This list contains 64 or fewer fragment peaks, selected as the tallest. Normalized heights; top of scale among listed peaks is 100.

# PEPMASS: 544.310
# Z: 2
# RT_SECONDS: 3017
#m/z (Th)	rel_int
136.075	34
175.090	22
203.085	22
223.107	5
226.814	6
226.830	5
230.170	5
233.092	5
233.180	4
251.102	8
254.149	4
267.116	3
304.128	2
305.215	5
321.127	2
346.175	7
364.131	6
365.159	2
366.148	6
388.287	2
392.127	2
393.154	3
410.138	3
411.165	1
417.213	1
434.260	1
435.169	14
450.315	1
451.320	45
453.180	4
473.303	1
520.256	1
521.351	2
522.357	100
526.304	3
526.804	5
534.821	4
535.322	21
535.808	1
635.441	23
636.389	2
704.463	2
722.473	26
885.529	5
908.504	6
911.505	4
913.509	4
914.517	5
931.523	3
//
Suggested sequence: AMYSIAK[TMTpro] (0.98)
Mods: a TMTpro tag on K7; Elemental formula: C43[13C]7H83N9[15N]2O13S; Theoretical neutral mass: 1086.6068 Da; Explained intensity: 72%; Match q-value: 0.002; Precursor neutral mass: 1086.605 Da
Fragment matches: y2 = 522.357, y1 = 451.320, imm(Y) = 136.075, y4 = 722.473, y3 = 635.441, b2 = 203.085, a2 = 175.090, b4-H2O = 435.169, int. YS = 251.102, b3 = 366.148, int. YS-CO = 223.107, y5 = 885.529, int. YS-H2O = 233.092, whole tag = 305.215, b4 = 453.180, y4-H2O = 704.463

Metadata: The protease used was trypsin. Instrument of acquisition: Orbitrap Fusion Lumos.